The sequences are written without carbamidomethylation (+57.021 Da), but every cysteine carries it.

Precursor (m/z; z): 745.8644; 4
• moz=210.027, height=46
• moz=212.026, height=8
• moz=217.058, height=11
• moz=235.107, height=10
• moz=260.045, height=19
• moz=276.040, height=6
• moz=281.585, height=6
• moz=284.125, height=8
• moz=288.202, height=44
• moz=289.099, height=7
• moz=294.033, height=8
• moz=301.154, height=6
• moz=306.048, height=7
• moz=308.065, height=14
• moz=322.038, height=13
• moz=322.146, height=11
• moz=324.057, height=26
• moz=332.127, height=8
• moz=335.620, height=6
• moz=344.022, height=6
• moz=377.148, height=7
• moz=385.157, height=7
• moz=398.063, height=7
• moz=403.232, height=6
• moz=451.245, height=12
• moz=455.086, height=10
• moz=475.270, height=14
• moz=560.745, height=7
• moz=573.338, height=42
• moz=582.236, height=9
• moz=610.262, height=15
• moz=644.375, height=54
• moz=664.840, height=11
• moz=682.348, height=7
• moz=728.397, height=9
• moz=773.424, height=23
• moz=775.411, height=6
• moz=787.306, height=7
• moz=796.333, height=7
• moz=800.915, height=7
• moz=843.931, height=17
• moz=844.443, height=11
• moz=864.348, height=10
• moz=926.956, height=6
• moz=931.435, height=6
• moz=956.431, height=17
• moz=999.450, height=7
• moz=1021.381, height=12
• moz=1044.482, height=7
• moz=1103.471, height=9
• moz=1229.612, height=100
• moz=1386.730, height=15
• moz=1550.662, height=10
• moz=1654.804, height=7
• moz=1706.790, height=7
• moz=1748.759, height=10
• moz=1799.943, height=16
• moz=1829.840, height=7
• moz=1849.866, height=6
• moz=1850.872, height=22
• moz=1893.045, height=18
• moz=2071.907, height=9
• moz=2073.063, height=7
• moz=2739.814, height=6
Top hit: DFNGQTNSTSEISNVSNLESKPLDANAK
Estimated confidence: good, 90%
PTMs: none; Source protein: Protein SLF1 (SLF1, Q12034); Species: Saccharomyces cerevisiae; Measured neutral mass: 2979.428 Da
Assigned peaks:
235.107 a(2)
377.148 b(3)
403.232 y(4)
728.397 y(7)
843.931 y(16)²⁺
864.348 b(8)
1386.730 y(13)
1799.943 y(17)

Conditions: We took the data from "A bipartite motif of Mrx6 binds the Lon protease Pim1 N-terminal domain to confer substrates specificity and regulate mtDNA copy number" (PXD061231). The biological source of the sample is Saccharomyces cerevisiae. Conditions of this sample: material: mitochondria. Peptides were generated by digestion with trypsin. Instrument used: impact II. Fragment m/z values are singly charged equivalents where a charge could be assigned, and as recorded otherwise.